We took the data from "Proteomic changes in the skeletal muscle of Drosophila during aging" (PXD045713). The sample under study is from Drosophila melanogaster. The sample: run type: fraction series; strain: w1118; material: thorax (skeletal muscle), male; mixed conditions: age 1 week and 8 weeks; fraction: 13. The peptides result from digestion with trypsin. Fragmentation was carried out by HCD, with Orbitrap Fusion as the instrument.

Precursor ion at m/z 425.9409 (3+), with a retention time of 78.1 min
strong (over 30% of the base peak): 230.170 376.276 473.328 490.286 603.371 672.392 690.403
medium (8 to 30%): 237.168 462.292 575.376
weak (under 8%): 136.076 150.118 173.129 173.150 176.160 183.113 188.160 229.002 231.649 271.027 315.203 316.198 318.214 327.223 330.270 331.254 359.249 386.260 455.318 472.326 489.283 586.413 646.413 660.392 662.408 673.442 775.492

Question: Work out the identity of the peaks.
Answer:
376.276 y1
473.328 y2
237.168 y2²⁺
586.413 y3
673.442 y4
327.223 b1
490.286 b2
603.371 b3
690.403 b4
359.249 y1-NH3
455.318 y2-H2O
672.392 b4-H2O
462.292 a2
575.376 a3
662.408 a4
136.076 Y immonium
230.170 intact tag

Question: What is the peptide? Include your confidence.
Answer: [TMT6plex]-PYISLPK[TMT6plex]
Assignment confidence: 0.85
Lower-ranked matches: another sequence or form 0.15

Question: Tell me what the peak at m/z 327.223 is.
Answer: At m/z 327.223: b1, corresponding to the first residue (P), charge 1+.

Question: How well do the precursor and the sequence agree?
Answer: Calculated m/z: 425.9407; error: +0.4 ppm.